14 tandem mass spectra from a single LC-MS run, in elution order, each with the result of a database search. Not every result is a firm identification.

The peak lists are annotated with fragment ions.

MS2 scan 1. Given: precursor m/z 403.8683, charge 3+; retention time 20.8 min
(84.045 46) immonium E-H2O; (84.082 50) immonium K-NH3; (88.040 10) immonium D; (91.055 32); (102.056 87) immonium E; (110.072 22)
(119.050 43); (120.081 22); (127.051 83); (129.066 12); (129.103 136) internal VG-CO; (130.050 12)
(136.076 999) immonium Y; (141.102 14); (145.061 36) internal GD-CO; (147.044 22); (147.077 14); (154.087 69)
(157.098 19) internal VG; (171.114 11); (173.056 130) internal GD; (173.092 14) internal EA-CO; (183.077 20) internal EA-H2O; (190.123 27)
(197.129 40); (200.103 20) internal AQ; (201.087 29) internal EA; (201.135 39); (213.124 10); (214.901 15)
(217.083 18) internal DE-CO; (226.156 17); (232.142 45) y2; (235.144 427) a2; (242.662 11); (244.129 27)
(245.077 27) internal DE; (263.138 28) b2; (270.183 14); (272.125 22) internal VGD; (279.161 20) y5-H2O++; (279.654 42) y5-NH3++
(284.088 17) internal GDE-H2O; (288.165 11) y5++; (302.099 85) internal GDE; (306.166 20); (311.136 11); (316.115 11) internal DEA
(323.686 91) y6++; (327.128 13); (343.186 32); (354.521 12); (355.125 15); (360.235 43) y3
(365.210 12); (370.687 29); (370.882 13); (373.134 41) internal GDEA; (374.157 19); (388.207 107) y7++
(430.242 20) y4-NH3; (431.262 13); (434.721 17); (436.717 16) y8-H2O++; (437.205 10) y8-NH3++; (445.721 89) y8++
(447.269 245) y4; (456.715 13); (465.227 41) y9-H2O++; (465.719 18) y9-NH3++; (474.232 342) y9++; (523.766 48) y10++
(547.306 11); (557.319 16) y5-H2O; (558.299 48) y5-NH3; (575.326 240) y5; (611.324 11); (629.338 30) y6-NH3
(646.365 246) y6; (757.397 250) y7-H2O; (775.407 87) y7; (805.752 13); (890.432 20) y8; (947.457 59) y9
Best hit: YVGDEAQSKRG (very high)
Monoisotopic mass: 1208.5786 Da; Residues whose order the peaks leave open: R10-G11

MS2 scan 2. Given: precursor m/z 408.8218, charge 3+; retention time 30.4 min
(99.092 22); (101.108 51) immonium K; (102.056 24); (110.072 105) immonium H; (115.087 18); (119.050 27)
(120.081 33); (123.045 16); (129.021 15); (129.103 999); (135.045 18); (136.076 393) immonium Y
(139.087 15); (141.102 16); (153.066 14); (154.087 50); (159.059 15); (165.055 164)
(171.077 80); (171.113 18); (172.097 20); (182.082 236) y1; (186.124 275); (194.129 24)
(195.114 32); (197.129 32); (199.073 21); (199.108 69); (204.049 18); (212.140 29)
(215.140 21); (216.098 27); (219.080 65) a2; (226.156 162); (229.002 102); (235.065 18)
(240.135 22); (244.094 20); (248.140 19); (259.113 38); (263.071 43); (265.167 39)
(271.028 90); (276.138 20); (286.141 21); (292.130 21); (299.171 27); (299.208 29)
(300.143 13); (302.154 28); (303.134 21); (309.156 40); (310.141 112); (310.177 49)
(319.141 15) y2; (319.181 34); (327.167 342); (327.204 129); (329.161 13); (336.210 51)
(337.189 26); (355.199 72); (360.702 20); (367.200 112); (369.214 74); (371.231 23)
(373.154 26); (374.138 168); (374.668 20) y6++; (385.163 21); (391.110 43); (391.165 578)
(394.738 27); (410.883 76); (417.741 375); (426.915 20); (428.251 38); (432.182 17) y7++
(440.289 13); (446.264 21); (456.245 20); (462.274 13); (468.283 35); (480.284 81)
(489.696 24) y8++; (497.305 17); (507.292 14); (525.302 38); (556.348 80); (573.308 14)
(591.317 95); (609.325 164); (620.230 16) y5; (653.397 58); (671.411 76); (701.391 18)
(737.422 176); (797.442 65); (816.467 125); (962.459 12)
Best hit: DMDDKDDAHY (high)
Monoisotopic mass: 1223.4401 Da; Protein's organism: Homo sapiens; Residues whose order the peaks leave open: D1-M2, D6-A8

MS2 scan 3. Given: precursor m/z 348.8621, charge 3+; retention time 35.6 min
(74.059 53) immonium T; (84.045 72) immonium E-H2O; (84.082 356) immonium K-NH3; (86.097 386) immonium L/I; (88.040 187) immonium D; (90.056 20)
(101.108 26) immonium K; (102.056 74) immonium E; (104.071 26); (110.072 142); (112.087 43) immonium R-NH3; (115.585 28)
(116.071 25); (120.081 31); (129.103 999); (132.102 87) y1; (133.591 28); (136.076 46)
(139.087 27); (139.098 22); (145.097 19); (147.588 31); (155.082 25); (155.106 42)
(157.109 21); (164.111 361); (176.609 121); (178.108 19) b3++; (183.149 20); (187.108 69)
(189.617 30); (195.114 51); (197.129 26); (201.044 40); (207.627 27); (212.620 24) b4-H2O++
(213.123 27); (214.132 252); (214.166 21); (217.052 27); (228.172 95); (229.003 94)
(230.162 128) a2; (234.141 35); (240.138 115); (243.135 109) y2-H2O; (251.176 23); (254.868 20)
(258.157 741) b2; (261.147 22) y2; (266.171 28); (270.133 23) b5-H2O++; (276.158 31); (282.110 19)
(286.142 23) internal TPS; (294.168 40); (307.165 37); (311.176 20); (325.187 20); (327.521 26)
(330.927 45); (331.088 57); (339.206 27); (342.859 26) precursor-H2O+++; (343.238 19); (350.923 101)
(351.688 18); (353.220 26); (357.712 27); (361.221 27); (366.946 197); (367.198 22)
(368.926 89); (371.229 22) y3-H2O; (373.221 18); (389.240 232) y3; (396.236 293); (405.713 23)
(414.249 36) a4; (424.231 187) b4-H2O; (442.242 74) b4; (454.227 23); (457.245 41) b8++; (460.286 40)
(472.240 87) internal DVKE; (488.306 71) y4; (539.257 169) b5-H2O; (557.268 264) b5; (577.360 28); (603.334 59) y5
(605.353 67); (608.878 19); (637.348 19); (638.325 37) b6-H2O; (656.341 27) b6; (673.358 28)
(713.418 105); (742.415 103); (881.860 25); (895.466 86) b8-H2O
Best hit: RTPSDVKEL (very high)
Monoisotopic mass: 1043.5611 Da; Residues whose order the peaks leave open: R1-T2

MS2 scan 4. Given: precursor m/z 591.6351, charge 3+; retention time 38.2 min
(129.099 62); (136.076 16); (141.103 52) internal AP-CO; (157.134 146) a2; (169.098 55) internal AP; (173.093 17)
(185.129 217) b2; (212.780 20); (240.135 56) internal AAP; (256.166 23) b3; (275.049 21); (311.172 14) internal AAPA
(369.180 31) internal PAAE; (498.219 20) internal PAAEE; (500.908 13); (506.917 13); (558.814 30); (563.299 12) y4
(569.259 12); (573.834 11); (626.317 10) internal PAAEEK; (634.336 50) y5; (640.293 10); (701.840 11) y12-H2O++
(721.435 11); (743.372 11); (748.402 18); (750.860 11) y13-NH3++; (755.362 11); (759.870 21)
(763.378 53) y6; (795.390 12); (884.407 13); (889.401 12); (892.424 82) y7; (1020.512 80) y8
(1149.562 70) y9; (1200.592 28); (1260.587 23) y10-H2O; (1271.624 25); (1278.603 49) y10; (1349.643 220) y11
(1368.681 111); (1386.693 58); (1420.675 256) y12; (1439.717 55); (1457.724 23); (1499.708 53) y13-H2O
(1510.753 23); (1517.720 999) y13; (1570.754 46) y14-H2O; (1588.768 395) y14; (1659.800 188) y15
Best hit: LAAPAAEEKEEAREKM (very high)
Monoisotopic mass: 1771.8774 Da; Protein's organism: Homo sapiens; Residues whose order the peaks leave open: R13-M16

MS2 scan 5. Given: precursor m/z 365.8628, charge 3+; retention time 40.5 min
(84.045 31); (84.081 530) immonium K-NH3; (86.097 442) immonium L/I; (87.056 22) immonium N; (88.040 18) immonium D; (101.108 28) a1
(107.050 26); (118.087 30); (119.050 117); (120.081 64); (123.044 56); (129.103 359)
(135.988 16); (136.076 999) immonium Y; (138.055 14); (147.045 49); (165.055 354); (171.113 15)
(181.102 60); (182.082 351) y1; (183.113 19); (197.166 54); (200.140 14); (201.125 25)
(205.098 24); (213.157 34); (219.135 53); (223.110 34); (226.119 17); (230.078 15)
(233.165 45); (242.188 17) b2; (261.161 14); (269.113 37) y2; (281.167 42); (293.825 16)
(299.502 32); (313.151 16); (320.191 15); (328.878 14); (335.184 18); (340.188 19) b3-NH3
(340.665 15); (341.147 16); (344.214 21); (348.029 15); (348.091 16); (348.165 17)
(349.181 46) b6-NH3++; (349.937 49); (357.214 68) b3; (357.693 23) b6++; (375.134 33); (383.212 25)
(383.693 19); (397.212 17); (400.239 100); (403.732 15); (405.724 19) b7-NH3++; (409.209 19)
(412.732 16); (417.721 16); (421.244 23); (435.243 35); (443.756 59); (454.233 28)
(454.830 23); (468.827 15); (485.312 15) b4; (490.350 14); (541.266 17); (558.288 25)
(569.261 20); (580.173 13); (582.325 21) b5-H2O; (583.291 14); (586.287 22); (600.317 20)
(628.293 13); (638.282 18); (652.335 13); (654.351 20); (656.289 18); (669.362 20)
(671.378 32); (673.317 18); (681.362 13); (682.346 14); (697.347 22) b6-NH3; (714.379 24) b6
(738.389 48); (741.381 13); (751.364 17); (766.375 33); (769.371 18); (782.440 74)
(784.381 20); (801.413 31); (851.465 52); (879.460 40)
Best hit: KLDKDNLSY (very high)
Monoisotopic mass: 1094.5608 Da; Protein's organism: Homo sapiens; Residues whose order the peaks leave open: K1-L2, D5-N6

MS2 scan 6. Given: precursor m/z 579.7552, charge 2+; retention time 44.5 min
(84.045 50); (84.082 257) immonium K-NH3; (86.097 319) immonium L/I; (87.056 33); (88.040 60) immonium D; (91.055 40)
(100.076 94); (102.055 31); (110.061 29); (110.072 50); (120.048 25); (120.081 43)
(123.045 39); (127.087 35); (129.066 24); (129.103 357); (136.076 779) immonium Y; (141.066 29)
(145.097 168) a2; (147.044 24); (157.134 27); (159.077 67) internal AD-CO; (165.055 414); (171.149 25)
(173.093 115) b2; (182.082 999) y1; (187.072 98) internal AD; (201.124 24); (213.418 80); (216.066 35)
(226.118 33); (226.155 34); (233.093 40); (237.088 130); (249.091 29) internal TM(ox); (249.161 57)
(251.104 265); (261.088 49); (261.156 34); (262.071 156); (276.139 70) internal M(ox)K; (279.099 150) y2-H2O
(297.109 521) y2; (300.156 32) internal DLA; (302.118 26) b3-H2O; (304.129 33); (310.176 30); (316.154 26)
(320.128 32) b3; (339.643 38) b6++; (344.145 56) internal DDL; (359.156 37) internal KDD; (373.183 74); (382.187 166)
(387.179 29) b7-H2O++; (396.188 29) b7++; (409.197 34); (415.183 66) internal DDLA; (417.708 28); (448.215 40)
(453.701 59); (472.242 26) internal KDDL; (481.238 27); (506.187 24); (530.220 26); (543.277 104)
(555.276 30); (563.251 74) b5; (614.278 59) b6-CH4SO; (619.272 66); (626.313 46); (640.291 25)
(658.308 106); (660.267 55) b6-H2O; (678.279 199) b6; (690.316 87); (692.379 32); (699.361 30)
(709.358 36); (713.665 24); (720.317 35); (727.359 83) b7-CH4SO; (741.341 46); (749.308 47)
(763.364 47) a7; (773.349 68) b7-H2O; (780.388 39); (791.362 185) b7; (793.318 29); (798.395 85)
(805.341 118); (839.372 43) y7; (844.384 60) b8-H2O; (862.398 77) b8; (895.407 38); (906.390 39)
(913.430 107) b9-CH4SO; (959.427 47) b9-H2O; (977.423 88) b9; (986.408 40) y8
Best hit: ATM(ox)KDDLADY (very high)
Monoisotopic mass: 1157.4911 Da; Protein's organism: Homo sapiens; Residues whose order the peaks leave open: A1-T2, K4-D5

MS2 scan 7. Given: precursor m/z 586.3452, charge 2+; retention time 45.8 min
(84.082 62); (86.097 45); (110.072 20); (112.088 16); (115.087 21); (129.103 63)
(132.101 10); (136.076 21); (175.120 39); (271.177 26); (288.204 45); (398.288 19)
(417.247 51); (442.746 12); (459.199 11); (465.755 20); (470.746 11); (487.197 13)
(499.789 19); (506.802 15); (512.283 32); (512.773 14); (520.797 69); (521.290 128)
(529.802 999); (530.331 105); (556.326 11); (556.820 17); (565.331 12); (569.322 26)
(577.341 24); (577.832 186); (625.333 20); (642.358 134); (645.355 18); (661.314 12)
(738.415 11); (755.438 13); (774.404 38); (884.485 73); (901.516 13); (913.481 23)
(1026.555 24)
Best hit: no peptide assigned

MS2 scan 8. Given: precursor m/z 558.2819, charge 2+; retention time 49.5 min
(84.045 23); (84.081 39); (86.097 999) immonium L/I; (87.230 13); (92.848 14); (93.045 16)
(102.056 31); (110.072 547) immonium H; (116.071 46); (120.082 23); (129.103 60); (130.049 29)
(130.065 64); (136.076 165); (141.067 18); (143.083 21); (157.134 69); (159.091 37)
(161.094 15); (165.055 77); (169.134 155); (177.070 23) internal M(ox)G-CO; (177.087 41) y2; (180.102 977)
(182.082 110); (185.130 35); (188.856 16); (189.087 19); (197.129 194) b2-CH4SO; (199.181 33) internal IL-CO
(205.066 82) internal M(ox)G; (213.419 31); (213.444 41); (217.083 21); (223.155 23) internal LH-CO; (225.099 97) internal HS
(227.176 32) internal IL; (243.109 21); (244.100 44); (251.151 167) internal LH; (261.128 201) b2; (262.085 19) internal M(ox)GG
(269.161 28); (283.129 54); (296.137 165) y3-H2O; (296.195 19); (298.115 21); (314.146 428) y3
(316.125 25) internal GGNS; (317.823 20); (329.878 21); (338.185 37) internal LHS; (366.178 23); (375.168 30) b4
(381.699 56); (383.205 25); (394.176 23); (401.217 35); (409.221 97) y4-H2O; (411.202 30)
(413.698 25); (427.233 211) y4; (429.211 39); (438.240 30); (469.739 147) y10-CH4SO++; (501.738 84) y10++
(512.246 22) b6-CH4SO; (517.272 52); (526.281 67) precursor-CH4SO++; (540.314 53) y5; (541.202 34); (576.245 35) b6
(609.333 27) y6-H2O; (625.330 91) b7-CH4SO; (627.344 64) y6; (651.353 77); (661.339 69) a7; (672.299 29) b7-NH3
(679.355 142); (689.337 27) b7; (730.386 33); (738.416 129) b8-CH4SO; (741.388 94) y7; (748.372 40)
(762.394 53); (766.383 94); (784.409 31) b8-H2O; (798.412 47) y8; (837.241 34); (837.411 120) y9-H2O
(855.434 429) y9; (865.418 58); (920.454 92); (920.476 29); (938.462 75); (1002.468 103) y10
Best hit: IM(ox)GGNSILHSA (very high)
Monoisotopic mass: 1114.5441 Da; Protein's organism: Homo sapiens; Residues whose order the peaks leave open: S10-A11

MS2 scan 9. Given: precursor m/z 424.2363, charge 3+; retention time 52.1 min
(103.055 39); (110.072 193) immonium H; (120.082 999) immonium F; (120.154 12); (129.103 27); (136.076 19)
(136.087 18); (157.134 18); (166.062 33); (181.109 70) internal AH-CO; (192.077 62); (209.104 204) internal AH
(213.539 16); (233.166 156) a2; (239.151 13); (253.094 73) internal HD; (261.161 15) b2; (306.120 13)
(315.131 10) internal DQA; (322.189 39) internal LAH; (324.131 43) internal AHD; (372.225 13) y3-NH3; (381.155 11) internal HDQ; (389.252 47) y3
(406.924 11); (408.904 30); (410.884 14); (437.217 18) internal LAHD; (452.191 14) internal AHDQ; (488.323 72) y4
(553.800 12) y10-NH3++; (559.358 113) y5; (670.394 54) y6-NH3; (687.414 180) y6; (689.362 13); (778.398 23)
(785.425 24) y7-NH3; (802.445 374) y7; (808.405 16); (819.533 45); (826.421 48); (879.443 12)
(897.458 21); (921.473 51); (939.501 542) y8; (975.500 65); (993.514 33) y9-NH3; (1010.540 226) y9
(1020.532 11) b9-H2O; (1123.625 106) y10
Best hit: FLAHDQAVRTL (very high)
Monoisotopic mass: 1269.6830 Da; Protein's organism: Homo sapiens; Residues whose order the peaks leave open: R9-L11

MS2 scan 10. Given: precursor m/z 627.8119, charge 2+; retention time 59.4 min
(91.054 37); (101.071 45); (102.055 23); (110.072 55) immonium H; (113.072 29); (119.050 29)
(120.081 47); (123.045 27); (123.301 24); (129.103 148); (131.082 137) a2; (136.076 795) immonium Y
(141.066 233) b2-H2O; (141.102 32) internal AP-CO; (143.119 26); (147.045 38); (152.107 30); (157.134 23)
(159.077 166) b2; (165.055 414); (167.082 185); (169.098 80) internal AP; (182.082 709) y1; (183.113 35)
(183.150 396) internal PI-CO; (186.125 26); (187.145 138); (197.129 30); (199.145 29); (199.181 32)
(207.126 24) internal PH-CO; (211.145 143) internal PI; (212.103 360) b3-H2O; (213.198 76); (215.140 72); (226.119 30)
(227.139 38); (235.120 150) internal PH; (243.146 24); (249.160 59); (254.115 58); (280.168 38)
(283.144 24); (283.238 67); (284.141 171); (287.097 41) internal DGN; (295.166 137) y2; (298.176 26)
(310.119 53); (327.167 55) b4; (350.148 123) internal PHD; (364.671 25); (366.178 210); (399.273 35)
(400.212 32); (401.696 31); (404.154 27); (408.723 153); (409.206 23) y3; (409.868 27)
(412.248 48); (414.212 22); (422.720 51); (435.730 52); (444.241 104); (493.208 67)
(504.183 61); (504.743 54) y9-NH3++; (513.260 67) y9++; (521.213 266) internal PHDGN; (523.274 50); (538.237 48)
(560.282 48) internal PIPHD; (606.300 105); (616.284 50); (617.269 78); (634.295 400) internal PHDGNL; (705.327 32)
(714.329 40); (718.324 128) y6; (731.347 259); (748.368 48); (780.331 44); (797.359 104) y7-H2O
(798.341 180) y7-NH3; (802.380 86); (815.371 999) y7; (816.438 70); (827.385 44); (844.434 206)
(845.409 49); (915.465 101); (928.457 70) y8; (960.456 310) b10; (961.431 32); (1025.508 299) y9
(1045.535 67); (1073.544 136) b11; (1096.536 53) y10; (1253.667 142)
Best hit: ASAPIPHDGNLY (very high)
Monoisotopic mass: 1253.6041 Da; Protein's organism: Homo sapiens; Residues whose order the peaks leave open: A1-S2, H7-G9

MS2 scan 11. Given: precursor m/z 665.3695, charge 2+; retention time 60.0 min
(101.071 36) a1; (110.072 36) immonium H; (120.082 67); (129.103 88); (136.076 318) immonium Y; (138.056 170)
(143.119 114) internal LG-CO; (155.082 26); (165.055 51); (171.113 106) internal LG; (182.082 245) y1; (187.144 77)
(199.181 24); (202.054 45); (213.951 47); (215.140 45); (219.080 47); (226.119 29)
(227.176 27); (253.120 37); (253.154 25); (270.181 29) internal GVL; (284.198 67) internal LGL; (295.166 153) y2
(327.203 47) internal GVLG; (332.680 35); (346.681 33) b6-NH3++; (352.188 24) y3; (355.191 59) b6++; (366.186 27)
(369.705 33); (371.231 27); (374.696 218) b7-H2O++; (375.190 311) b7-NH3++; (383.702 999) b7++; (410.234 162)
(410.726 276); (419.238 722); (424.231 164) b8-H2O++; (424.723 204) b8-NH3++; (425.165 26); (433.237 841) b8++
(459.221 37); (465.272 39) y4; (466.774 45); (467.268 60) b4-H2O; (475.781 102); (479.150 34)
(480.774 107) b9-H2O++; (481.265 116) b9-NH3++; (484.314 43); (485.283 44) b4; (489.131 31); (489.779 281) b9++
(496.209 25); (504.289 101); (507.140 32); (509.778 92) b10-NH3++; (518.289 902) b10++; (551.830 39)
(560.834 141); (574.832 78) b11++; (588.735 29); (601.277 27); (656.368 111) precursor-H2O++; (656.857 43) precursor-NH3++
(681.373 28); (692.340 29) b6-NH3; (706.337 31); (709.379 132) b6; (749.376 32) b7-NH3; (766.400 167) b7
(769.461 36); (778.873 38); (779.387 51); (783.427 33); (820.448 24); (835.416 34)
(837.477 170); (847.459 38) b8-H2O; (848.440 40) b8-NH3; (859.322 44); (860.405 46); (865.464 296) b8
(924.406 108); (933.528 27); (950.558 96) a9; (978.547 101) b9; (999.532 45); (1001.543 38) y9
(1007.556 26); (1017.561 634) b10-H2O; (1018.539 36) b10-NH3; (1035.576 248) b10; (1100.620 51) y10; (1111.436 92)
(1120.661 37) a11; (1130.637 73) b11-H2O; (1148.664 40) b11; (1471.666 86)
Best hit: QTVRSHGVLGLY (very high)
Monoisotopic mass: 1328.7201 Da; Protein's organism: Homo sapiens; Residues whose order the peaks leave open: Q1-T2, S5-H6

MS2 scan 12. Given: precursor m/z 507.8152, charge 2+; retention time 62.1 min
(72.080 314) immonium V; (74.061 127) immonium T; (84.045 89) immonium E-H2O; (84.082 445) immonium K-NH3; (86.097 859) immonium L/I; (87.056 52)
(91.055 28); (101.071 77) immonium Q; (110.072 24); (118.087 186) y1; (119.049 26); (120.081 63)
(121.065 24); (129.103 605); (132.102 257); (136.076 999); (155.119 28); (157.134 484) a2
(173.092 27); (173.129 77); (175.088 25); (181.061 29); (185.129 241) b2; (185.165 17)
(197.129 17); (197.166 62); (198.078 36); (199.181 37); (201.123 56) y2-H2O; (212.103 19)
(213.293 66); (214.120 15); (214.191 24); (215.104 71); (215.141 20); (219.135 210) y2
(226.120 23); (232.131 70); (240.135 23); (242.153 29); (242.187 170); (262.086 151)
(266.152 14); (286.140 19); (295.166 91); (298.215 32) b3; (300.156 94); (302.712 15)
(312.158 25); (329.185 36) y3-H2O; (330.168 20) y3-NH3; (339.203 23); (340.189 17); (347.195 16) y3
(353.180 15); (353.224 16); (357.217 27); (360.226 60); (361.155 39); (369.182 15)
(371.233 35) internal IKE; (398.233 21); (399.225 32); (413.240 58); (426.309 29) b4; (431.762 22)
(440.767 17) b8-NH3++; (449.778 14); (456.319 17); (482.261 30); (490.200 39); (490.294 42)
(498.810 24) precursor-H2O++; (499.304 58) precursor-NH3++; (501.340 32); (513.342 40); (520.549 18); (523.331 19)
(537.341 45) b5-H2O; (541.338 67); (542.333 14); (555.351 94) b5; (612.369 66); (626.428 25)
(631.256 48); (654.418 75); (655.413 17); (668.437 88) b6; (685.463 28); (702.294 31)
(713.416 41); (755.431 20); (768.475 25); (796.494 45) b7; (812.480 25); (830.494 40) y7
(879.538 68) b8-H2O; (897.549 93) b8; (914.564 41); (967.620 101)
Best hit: AIIKEIQTV (very high)
Monoisotopic mass: 1013.6121 Da; Protein's organism: Homo sapiens; Residues whose order the peaks leave open: A1-I2

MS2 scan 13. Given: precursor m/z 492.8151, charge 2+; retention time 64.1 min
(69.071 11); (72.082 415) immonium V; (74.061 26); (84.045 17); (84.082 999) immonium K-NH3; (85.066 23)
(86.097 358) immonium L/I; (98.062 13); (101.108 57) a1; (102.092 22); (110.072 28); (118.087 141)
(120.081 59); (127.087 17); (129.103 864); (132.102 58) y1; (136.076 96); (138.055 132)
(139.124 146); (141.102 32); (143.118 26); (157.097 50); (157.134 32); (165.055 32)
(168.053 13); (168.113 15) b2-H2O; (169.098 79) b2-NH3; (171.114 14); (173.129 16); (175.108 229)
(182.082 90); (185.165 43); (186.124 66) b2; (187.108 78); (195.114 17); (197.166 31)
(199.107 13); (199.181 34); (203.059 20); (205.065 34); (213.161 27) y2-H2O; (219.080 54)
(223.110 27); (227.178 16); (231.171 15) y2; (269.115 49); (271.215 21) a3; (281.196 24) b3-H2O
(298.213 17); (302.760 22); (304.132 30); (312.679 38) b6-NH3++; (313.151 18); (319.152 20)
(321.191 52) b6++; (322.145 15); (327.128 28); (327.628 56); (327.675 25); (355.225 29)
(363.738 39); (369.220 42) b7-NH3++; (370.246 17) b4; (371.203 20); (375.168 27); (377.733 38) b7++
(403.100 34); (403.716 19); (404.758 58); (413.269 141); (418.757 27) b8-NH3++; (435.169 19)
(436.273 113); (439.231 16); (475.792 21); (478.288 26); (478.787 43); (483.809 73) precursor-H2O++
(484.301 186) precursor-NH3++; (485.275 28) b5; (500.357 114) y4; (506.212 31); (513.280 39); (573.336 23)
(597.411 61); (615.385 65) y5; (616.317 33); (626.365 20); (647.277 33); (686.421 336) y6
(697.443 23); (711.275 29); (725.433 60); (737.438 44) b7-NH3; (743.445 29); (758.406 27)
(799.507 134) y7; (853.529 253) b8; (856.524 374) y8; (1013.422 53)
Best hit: KGIADRLVL (very high)
Monoisotopic mass: 983.6128 Da; Protein's organism: Homo sapiens; Residues whose order the peaks leave open: none

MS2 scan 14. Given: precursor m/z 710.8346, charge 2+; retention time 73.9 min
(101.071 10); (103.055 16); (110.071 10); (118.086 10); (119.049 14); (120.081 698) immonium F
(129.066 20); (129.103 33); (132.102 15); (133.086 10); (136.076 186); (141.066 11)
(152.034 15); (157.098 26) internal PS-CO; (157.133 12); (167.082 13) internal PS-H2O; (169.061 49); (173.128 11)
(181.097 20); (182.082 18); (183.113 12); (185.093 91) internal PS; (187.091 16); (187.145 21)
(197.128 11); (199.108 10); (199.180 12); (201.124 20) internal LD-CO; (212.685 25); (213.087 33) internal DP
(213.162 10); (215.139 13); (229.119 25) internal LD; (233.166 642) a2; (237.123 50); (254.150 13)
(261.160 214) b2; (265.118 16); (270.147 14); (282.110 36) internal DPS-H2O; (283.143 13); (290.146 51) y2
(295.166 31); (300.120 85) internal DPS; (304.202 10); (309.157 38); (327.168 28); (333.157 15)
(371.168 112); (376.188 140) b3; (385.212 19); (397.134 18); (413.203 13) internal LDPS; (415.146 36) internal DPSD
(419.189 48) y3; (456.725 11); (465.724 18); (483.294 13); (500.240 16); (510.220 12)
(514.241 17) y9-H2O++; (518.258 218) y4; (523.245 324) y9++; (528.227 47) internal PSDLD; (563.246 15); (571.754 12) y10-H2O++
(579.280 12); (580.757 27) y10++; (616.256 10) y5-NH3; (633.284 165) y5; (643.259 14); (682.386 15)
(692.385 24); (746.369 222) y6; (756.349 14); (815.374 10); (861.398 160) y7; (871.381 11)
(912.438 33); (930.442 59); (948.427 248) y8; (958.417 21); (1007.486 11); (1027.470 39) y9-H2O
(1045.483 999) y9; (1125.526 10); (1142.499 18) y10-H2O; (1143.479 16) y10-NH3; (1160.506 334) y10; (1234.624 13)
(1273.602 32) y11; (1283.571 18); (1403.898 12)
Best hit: FLDPSDLDVERD (very high)
Monoisotopic mass: 1419.6518 Da; Protein's organism: Homo sapiens; Residues whose order the peaks leave open: R11-D12

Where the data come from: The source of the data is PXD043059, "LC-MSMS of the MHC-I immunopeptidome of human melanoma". Species of origin: Homo sapiens. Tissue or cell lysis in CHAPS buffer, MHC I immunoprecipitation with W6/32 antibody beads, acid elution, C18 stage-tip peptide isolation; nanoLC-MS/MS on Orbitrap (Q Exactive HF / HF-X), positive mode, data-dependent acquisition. The sample: extract: MHC class I immunoprecipitated peptides. Protease: none.